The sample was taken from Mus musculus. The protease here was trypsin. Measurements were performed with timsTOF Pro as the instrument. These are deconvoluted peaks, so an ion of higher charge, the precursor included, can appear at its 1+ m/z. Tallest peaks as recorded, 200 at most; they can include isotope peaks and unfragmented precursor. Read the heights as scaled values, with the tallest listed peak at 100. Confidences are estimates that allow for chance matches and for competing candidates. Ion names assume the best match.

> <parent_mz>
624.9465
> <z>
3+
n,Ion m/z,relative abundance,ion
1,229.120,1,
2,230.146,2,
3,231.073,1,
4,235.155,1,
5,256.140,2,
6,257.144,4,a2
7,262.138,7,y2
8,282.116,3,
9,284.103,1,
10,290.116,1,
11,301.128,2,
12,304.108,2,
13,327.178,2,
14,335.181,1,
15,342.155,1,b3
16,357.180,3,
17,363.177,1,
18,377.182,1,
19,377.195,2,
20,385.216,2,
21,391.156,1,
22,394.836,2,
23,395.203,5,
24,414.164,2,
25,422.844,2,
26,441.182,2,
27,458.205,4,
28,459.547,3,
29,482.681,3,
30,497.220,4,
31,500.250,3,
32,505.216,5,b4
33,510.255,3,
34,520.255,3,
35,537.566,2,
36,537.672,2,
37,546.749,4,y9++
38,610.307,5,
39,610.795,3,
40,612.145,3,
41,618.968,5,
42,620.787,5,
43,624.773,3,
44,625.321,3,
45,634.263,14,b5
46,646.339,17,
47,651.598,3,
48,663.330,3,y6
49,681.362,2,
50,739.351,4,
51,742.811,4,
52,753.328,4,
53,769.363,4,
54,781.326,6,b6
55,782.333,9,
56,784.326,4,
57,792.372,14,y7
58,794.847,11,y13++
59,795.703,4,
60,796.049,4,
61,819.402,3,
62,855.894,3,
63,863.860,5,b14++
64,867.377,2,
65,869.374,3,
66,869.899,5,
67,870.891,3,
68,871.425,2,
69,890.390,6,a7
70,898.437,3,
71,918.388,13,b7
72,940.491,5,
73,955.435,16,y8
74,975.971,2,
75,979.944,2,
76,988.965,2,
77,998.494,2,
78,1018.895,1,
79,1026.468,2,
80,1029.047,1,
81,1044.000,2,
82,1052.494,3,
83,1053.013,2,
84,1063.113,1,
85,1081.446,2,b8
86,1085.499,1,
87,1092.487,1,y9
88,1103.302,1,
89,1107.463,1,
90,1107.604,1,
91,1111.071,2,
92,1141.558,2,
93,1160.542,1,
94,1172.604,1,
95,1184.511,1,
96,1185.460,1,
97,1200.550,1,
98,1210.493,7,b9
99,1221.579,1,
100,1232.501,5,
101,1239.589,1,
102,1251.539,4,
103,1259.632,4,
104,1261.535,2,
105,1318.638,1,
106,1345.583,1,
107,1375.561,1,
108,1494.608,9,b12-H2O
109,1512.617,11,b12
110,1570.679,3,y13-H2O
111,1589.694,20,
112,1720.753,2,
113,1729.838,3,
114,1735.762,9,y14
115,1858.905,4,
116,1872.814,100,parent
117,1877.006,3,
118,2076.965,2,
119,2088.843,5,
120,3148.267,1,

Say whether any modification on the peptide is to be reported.
No, there is none to report.

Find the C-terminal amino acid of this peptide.
Lysine (K).

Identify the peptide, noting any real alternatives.
HFGYEFHYESNTVDK (confidence 0.99)

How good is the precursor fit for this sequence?
theoretical_mz=624.9444; error=+3.3 ppm.

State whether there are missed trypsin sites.
Zero.